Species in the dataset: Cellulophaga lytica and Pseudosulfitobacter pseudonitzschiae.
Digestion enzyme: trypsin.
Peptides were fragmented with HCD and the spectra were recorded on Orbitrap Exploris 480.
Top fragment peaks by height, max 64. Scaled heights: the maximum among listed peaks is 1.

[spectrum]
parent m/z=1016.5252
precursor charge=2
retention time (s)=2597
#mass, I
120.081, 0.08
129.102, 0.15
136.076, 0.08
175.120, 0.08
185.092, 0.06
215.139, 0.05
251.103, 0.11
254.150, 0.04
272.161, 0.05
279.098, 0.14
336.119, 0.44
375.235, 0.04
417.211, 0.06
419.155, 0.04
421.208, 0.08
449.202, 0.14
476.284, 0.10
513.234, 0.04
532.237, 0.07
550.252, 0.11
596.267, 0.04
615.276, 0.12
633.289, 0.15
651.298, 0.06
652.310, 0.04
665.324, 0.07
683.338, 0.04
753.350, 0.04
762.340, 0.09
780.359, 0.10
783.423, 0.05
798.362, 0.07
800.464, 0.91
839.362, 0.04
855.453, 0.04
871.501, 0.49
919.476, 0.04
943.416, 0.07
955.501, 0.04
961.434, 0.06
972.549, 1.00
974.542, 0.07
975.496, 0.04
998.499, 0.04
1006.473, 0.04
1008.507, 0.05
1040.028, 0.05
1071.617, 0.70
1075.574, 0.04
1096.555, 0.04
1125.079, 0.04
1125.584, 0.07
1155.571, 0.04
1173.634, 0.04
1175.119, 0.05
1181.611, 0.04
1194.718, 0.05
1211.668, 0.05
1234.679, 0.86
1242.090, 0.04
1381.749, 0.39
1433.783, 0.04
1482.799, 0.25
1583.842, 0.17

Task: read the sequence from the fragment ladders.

Precursor record: m/z 1016.5252 | charge 2+ | neutral mass 2031.036 Da.

y ions read from the C-terminal end; the starting point is water plus a proton (19.018):
y1 175.120: +156.102 = R
y3 375.235: +200.115 = a mass that would fit L/I + S, or T + V
y4 476.284: +101.049 = T
y ion 800.464: +324.180 = a stretch of undetermined residues
y ion 871.501: +71.037 = A
y ion 972.549: +101.048 = T
y ion 1071.617: +99.068 = V
y ion 1234.679: +163.062 = Y
y ion 1381.749: +147.070 = F
y ion 1482.799: +101.050 = T
y ion 1583.842: +101.043 = T
Subtracting the last y ion from MH+: 448.20 = a stretch of undetermined residues

b ladder as read from the N-terminus, with a proton (1.007) as the base:
b2 279.098: +278.091 = a mass that would fit D + Y, or F + M, or M + M(+15.99)
b3 336.119: +57.021 = G
b4 449.202: +113.083 = L/I
b5 550.252: +101.050 = T
b6 651.298: +101.046 = T
b7 798.362: +147.064 = F
b8 961.434: +163.072 = Y

Together the steps give [gap 278.091]GLTTFYVTA[gap 324.180]T[gap 200.115]R, with each open stretch written as its mass. I and L are not distinguished.

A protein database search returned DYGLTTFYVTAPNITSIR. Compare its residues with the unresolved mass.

- DY: calculated 278.090, observed 278.091
- PNI: calculated 324.180, observed 324.180
- SI: calculated 200.116, observed 200.115
The whole peptide comes to 2031.031 Da, against 2031.036 measured.

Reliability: very strong, 99%
Fragment matches:
imm. F	120.081
imm. Y	136.076
y1	175.120
internal-LT	215.139
a2	251.103
internal-GLT-H2O	254.150
internal-GLT	272.161
b2	279.098
b3	336.119
y3	375.235
a4	421.208
b4	449.202
y4	476.284
internal-TTFY	513.234
b5-H2O	532.237
b5	550.252
b6-H2O	633.289
b6	651.298
b7-H2O	780.359
b7	798.362
y7	800.464
y8	871.501
b8-H2O	943.416
b8	961.434
y9	972.549
y10	1071.617
y11	1234.679
y12	1381.749
y13	1482.799
y14	1583.842